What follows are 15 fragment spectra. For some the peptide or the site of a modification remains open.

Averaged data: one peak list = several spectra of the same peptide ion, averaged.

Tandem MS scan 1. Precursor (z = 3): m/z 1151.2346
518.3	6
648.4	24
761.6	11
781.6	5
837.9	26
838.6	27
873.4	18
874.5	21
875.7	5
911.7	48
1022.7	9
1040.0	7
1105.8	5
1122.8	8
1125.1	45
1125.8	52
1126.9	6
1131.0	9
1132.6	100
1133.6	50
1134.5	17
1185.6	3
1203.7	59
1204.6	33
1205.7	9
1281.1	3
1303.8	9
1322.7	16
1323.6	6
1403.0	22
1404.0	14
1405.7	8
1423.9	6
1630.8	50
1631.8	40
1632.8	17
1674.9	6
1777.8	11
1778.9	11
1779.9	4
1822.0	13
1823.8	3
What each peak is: 518.3 is y6; 648.4 is b3; 761.6 is b4; 837.9 is b12(2+); 874.5 is b5; 875.7 is b5+i; 911.7 is b13(2+); 1040.0 is b15(2+); 1122.8 is b7; 1125.1 is b17(2+); 1132.6 is y12; 1133.6 is y12+i; 1185.6 is y13-18; 1203.7 is y13; 1204.6 is y13+i; 1322.7 is b9; 1323.6 is b9+i; 1403.0 is y27(2+); 1405.7 is b10-18; 1423.9 is b10; 1630.8 is y17; 1631.8 is y17+i; 1674.9 is b12; 1777.8 is y18; 1778.9 is y18+i; 1822.0 is b13
Suggested sequence: (itraq8)-DLDILFTAETHNFPC(cam)AVAPYPGAETGAGGR (90%)
From protein: Probable phosphoribosylformylglycinamidine synthase, chloroplastic/mitochondrial (At1g74260, Q9M8D3); Location: 386-415; Organism: Arabidopsis thaliana

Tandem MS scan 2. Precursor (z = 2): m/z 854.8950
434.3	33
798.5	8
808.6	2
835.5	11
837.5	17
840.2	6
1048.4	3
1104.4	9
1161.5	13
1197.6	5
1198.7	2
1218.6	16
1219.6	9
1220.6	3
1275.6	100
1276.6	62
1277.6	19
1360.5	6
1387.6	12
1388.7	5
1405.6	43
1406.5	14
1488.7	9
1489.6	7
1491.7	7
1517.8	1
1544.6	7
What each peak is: 434.3 is b1; 1104.4 is y12; 1161.5 is y13; 1197.6 is b12; 1198.7 is b12+i; 1218.6 is y14; 1219.6 is y14+i; 1275.6 is y15; 1276.6 is y15+i; 1360.5 is b13
Suggested sequence: (itraq8)-EGGGGYSGGGGGYSSR (90%)
From protein: Glycine-rich RNA-binding protein 7 (RBG7, Q03250); Location: 126-141; Organism: Arabidopsis thaliana

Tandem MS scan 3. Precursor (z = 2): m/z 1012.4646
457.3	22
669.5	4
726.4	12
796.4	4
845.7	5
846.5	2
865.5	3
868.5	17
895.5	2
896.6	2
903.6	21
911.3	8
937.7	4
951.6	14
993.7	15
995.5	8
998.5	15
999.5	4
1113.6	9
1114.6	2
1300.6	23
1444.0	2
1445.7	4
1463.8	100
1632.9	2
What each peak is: 669.5 is b3; 796.4 is y7; 868.5 is b5; 911.3 is y8; 937.7 is b6-18; 998.5 is y9; 999.5 is y9+i; 1113.6 is b8; 1114.6 is b8+i; 1445.7 is b11-17; 1632.9 is y15
Suggested sequence: (itraq8)-SYNAQSASDAYPMDIS (90%)
From protein: GDSL esterase/lipase At1g29670 (At1g29670, Q9C7N4); Location: 343-358; Organism: Arabidopsis thaliana

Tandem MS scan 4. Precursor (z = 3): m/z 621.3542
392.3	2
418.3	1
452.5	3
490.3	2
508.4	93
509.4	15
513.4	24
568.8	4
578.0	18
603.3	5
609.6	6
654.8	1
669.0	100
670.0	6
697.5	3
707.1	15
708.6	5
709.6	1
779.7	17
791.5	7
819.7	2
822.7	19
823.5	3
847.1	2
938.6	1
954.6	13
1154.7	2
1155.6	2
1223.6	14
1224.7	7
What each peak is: 392.3 is b1; 508.4 is y2; 509.4 is y2+i; 513.4 is b7(2+); 578.0 is b8(2+); 669.0 is b10-18(2+); 697.5 is b11-18(2+); 708.6 is y4; 709.6 is y4+i; 791.5 is b5; 954.6 is b6; 1154.7 is b8; 1155.6 is b8+i; 1223.6 is b9-18
Suggested sequence: (itraq8)-SSLQAYAESIGK(itraq8) (90%)
From protein: Beta-amylase 3, chloroplastic (BAM3, O23553); Location: 289-300; Organism: Arabidopsis thaliana

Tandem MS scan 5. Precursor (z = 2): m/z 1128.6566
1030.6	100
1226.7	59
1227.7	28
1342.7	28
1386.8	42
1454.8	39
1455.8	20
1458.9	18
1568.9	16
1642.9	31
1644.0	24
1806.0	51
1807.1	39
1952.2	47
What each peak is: 1030.6 is b7; 1226.7 is y8; 1227.7 is y8+i; 1386.8 is b10; 1454.8 is y10; 1455.8 is y10+i; 1642.9 is b13; 1644.0 is b13+i; 1806.0 is b14; 1807.1 is b14+i
Suggested sequence: (itraq8)-SLLALLDENIANAYK(itraq8) (90%)

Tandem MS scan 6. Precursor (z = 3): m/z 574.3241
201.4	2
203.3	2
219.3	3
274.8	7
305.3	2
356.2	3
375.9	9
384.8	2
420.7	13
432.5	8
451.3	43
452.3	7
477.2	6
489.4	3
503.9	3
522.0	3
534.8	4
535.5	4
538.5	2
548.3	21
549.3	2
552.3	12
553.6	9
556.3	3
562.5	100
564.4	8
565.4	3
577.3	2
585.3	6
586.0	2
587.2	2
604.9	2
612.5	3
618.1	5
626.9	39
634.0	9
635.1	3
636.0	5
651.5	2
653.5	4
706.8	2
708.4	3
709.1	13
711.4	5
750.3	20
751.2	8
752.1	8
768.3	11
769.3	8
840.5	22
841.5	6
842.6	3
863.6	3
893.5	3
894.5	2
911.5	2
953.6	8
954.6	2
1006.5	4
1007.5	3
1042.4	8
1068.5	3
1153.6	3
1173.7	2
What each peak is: 420.7 is b5(2+); 432.5 is y5-18(2+); 451.3 is y1; 452.3 is y1+i; 534.8 is b7(2+); 552.3 is y2; 626.9 is b9-18(2+); 636.0 is b9(2+); 653.5 is y3; 768.3 is y4; 840.5 is b5; 841.5 is b5+i; 953.6 is b6; 954.6 is b6+i; 1068.5 is b7
Suggested sequence: (itraq8)-TFSEALDTTK(itraq8) (99%)
From protein: Phosphoglycerate kinase 3, cytosolic (PGK3, Q9SAJ4); Location: 307-316; Organism: Arabidopsis thaliana

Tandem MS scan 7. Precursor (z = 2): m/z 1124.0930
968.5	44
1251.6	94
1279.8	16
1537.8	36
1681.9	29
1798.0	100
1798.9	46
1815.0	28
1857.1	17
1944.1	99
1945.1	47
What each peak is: 968.5 is b6; 1251.6 is b9; 1279.8 is y9; 1681.9 is b13
Suggested sequence: (itraq8)-SFGDEQLAVDMLADK(itraq8) (60%)

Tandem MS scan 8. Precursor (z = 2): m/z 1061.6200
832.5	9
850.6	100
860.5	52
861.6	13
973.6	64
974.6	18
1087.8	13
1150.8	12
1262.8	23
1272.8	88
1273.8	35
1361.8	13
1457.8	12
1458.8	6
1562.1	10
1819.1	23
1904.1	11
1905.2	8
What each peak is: 832.5 is a5 or y5-18; 850.6 is y5; 860.5 is b5; 861.6 is b5+i; 973.6 is b6; 974.6 is b6+i; 1262.8 is y9; 1272.8 is b9; 1273.8 is b9+i; 1361.8 is y10; 1457.8 is b11; 1458.8 is b11+i; 1562.1 is y12
Suggested sequence: (itraq8)-QQAEVILADGQLTK(itraq8) (90%)
From protein: Protein TIC110, chloroplastic (TIC110, Q8LPR9); Location: 782-795; Organism: Arabidopsis thaliana

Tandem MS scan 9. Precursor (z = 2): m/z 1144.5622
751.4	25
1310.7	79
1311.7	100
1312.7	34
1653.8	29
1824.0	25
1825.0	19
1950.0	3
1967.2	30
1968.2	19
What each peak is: 1310.7 is y11; 1311.7 is b9; 1312.7 is b9+i; 1653.8 is y14; 1824.0 is y16; 1825.0 is y16+i
Suggested sequence: (itraq8)-C(cam)GIDEVYGLGPLNEYER (90%)
From protein: Malate dehydrogenase 1, peroxisomal (PMDH1, O82399); Location: 315-331; Organism: Arabidopsis thaliana

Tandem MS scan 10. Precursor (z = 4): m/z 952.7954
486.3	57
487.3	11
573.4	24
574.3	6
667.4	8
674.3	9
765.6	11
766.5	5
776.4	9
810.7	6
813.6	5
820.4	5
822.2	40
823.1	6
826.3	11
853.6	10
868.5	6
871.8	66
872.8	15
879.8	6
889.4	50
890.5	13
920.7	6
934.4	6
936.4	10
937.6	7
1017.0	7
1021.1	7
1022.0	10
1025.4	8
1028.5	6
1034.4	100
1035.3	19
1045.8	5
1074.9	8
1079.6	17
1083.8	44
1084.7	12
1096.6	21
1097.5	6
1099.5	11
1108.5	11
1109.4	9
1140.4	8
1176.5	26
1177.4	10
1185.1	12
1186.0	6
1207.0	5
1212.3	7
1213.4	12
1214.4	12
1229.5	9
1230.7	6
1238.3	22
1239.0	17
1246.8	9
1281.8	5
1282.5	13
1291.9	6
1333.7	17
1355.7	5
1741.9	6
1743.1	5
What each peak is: 486.3 is y4; 487.3 is y4+i; 573.4 is y5; 667.4 is b10(2+); 674.3 is y6; 765.6 is b12(2+); 776.4 is b5; 820.4 is y16(2+); 822.2 is b13(2+); 826.3 is y8-18; 871.8 is b14(2+); 889.4 is b6; 890.5 is b6+i; 1021.1 is b17(2+); 1034.4 is y20(2+); 1083.8 is y21(2+); 1099.5 is b8; 1140.4 is y22(2+); 1185.1 is b20(2+); 1213.4 is b21(2+); 1238.3 is y24(2+); 1246.8 is b9; 1281.8 is y25(2+); 1333.7 is b10; 1355.7 is y26(2+); 1741.9 is b14; 1743.1 is b14+i
Suggested sequence: (itraq8)-EASLAIPLFSPVLVPMAQSLGPLLSQVATSPTIR (90%)

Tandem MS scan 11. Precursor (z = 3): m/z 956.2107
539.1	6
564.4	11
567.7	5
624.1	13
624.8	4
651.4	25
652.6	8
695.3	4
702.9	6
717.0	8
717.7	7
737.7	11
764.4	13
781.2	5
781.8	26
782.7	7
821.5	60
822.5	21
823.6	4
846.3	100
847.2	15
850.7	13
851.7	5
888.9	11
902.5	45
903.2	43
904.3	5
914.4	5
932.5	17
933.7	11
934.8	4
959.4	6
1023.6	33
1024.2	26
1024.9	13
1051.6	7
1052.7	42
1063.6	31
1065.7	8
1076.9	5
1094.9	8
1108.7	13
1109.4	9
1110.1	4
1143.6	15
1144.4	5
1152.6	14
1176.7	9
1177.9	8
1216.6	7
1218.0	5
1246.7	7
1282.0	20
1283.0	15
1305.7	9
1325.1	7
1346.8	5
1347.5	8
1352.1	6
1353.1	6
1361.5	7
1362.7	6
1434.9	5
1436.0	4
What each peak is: 564.4 is y4; 624.1 is b6(2+); 651.4 is y5; 652.6 is y5+i; 717.0 is b7(2+); 737.7 is b1; 764.4 is y6; 781.8 is b8(2+); 821.5 is y7; 822.5 is y7+i; 846.3 is b9(2+); 850.7 is b2; 851.7 is b2+i; 902.5 is b10(2+); 932.5 is y8-18; 933.7 is y8-18+i; 1023.6 is b12(2+); 1063.6 is y9; 1065.7 is y18(2+); 1108.7 is b14(2+); 1152.6 is b15(2+); 1176.7 is y10; 1177.9 is y10+i; 1246.7 is b6; 1305.7 is y11; 1346.8 is b18(2+); 1434.9 is y12; 1436.0 is y12+i
Suggested sequence: (itraq8)-K(itraq8)LPEGLWEEILEGLSFIER (99%)
From protein: Pyruvate, phosphate dikinase 1, chloroplastic (PPDK, O23404); Location: 148-166; Organism: Arabidopsis thaliana

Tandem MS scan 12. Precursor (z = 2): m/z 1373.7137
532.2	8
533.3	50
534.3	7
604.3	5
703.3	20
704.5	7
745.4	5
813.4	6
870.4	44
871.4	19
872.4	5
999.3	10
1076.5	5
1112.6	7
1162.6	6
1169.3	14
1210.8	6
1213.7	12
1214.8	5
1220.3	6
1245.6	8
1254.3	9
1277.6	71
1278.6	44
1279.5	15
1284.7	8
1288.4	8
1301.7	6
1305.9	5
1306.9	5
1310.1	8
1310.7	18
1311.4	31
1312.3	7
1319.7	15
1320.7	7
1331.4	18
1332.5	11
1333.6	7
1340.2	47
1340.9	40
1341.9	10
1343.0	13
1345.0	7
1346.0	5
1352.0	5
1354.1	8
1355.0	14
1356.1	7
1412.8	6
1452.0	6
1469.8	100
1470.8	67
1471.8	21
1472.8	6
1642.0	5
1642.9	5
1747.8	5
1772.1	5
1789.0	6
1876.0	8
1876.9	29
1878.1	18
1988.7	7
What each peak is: 533.3 is b2; 534.3 is b2+i; 813.4 is y7; 870.4 is y8; 871.4 is b5; 872.4 is b5+i; 999.3 is y9; 1112.6 is y10; 1162.6 is b8; 1213.7 is y11; 1214.8 is y11+i; 1277.6 is b9; 1278.6 is b9+i; 1284.7 is y12; 1412.8 is y13; 1469.8 is y14; 1470.8 is y14+i; 1747.8 is b14; 1789.0 is y17; 1876.9 is b15; 1878.1 is b15+i
Suggested sequence: (itraq8)-LDPLQSFGDGQATLEGPIEEVAR (99%)

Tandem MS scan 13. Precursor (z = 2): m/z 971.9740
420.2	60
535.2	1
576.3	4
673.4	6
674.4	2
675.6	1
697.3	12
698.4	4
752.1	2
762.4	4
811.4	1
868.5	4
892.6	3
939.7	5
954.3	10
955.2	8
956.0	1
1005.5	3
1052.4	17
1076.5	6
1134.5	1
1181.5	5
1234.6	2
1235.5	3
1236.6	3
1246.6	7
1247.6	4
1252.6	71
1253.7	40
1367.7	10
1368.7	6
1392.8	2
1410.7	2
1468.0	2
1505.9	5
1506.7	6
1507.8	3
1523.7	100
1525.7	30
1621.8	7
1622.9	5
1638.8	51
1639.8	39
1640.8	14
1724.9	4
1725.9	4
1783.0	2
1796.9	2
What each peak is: 420.2 is b1; 576.3 is b3; 673.4 is b4-18; 697.3 is y6; 698.4 is y6+i; 1005.5 is b7; 1052.4 is y10; 1076.5 is b8; 1181.5 is y11; 1234.6 is y12-18; 1235.5 is y12-17; 1236.6 is y12-17+i; 1246.6 is b10; 1247.6 is b10+i; 1252.6 is y12; 1253.7 is y12+i; 1367.7 is y13; 1368.7 is y13+i; 1506.7 is y15-17; 1507.8 is y15-17+i; 1523.7 is y15; 1525.7 is a13
Suggested sequence: (itraq8)-N(deam)GVDAENAGIYGSQSR (99%)
From protein: Protein LHCP TRANSLOCATION DEFECT (LTD, Q8VY88); Location: 65-80; Organism: Arabidopsis thaliana

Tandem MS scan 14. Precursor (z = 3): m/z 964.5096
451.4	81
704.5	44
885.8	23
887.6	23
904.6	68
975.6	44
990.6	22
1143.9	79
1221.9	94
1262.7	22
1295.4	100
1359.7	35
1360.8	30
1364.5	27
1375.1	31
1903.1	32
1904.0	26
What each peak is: 451.4 is y1; 704.5 is b5; 885.8 is b16-18(2+); 887.6 is b7-17; 904.6 is b7; 975.6 is b8; 1143.9 is y19(2+); 1262.7 is a11; 1359.7 is y10; 1360.8 is y10+i; 1903.1 is b17; 1904.0 is b17+i
Suggested sequence: (itraq8)-GGADVTVASVENQVGVDAC(cam)HGIK(itraq8) (90%)
From protein: Protein DJ-1 homolog B (DJ1B, Q9MAH3); Location: 78-100; Organism: Arabidopsis thaliana

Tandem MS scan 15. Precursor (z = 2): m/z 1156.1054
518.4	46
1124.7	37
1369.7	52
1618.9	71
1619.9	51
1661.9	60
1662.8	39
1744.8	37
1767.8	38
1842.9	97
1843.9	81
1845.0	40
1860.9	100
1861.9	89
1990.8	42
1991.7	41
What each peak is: 518.4 is a3; 1618.9 is y11; 1619.9 is y11+i; 1744.8 is b13-17; 1842.9 is b14-18; 1843.9 is b14-18+i; 1860.9 is b14; 1861.9 is b14+i
Suggested sequence: (itraq8)-AGIFGNMQNMYETVK(itraq8) (60%)

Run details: Source species: Arabidopsis thaliana. Fragmentation was carried out by CID. Fragment m/z values are accurate only to about 0.5.